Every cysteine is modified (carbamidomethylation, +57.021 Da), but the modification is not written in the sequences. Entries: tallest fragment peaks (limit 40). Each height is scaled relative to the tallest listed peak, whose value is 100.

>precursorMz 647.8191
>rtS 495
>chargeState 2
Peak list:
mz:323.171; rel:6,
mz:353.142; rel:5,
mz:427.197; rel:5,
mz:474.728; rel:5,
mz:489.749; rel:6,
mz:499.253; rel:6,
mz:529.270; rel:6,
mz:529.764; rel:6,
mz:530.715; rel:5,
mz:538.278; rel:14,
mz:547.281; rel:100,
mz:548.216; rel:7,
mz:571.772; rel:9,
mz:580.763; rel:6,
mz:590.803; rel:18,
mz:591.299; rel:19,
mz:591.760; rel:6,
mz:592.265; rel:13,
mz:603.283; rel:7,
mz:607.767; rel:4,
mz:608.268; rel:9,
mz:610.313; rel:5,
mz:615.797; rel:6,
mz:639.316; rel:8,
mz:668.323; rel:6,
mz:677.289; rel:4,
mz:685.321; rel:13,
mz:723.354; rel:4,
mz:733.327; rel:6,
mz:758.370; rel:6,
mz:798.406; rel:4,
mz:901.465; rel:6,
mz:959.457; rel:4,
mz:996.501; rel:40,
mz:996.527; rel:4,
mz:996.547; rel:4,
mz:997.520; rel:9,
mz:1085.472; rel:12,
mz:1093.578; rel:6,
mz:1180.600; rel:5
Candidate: NSPPTLEGQHSK, probability 0.99
Molecular formula: C54H87N17O20
Calculated monoisotopic mass: 1293.6313 Da
Mass error: -5.9 ppm
Bond coverage: 6 of 11
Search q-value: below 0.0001
Observed mass: 1293.624 Da
Order not shown by the fragments: P4-T5, E7-G8, Q9-K12
Ions assigned: [(489.749, "y9-H2O(2+)"), (499.253, "y4"), (538.278, "y5-H2O"), (547.281, "y10(2+)"), (590.803, "y11(2+)"), (610.313, "b6"), (639.316, "precursor-NH3(2+)"), (685.321, "y6"), (798.406, "y7"), (996.501, "y9"), (1180.600, "y11")]

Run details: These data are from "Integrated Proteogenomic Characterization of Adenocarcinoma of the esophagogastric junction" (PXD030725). Species sampled: Homo sapiens. Experimental condition: material: esophagogastric junction tissue. The peptides result from digestion with trypsin. These spectra were measured on autoflex.